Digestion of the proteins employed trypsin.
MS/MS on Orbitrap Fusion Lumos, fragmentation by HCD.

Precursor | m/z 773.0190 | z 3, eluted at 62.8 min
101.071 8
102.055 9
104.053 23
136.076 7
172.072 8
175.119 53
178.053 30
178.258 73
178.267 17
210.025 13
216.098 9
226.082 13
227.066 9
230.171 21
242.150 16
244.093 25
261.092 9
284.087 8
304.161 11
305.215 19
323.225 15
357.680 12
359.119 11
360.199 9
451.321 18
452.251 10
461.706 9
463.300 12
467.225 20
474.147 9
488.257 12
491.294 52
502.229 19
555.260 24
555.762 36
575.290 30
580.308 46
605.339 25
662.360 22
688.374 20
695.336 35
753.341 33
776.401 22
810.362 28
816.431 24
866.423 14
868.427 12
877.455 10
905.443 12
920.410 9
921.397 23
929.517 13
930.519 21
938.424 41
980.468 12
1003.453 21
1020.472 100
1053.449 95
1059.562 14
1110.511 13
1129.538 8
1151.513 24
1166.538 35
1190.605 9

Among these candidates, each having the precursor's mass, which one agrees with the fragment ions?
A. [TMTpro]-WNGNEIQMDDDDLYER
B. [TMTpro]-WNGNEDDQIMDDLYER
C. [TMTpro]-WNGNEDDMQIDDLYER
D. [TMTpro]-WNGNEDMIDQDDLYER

D ([TMTpro]-WNGNEDMIDQDDLYER). In terms of matched b and y ions, the counts are 11 for A, 12 for B, 12 for C and 16 for D.

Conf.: 99%
Explained peaks: y1 = 175.119, y2 = 304.161, y3 = 467.225, y4 = 580.308, y5 = 695.336, y6 = 810.362, y7 = 938.424, y8 = 1053.449, y9 = 1166.538, b1 = 491.294, b2 = 605.339, b3 = 662.360, b4 = 776.401, b5 = 905.443, b6 = 1020.472, b7 = 1151.513, y7-H2O = 920.410, y7-NH3 = 921.397, b6-NH3 = 1003.453, a1 = 463.300, a5 = 877.455, internal-NG = 172.072, internal-NE-CO = 216.098, internal-NE-H2O = 226.082, internal-NE = 244.093, internal-NED = 359.119, internal-DQDD = 474.147, Q immonium = 101.071, E immonium = 102.055, M immonium = 104.053, Y immonium = 136.076, intact tag = 305.215